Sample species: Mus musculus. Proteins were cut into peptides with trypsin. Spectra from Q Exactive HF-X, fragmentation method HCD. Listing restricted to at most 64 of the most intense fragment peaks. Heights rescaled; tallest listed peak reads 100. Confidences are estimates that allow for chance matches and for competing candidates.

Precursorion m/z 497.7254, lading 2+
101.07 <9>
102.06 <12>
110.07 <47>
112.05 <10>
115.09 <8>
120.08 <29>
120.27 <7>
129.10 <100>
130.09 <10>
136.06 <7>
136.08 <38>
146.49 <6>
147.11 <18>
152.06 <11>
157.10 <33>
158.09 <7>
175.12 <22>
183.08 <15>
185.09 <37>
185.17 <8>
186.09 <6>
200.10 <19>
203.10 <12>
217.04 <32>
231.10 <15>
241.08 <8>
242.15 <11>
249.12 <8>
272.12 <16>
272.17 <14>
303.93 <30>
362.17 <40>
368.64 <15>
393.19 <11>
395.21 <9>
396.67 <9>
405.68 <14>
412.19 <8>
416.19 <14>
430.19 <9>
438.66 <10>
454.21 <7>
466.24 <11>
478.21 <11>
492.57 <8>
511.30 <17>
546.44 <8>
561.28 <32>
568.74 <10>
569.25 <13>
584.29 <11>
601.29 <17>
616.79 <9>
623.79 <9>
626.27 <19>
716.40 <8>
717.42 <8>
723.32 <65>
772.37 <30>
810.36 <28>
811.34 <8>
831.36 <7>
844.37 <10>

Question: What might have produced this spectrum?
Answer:
1. SPSPC(cam)AYGR - 99%

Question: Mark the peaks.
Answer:
Y immonium: 136.08
a2: 157.10
y1-NH3: 158.09
y1: 175.12
b2: 185.09
b3: 272.12
y6++: 362.17
y3: 395.21
y7-H2O++: 396.67
y7++: 405.68
y8++: 454.21
y4: 466.24
y5: 626.27
y6: 723.32
y7: 810.36